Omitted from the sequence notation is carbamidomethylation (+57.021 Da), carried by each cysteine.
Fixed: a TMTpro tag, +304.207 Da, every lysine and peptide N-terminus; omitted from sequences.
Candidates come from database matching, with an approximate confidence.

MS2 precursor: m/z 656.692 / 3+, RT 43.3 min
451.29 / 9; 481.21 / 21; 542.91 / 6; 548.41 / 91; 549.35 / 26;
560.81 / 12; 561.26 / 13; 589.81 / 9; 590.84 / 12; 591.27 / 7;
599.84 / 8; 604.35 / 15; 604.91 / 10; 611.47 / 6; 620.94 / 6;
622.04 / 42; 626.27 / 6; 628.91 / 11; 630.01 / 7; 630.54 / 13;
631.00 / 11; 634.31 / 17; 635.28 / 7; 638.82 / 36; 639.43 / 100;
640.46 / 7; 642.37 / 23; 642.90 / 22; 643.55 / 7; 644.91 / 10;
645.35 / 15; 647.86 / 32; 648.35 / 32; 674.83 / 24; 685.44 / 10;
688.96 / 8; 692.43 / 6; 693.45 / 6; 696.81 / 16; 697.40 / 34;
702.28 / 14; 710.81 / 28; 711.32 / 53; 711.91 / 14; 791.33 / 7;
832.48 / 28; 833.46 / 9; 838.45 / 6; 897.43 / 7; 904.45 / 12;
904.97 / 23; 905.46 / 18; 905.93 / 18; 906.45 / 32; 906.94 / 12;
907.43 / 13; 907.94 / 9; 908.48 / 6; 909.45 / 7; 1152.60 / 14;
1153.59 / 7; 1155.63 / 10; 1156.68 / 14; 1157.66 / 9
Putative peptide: YSHVGTGNYHPK (0.95)
PTMs: only the fixed ones
Formula: C77[13C]14H136N20[15N]4O24
Calculated monoisotopic mass: 1967.0510 Da
Intensity explained: 25%
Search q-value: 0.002
Taxon: Streptomyces formicae
Order not shown by the fragments: Y1-H3, G5-Y9
Fragment matches: 451.29 (y1), 548.41 (y2), 549.35 (y2 isotope), 560.81 (y7++ or b8++), 589.81 (y8++), 638.82 (y9++), 642.37 (b9++), 685.44 (y3), 692.43 (b3), 711.32 (b10++), 791.33 (b4)

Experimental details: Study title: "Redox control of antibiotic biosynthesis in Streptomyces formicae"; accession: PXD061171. Species sampled: Streptomyces formicae. The sample: material: whole-cell biomass; medium: SFM agar; time: 5 days growth. The digest was prepared with trypsin. MS/MS on Orbitrap Eclipse, fragmentation by CID. Low-resolution MS/MS; allow 0.5 m/z on fragment masses.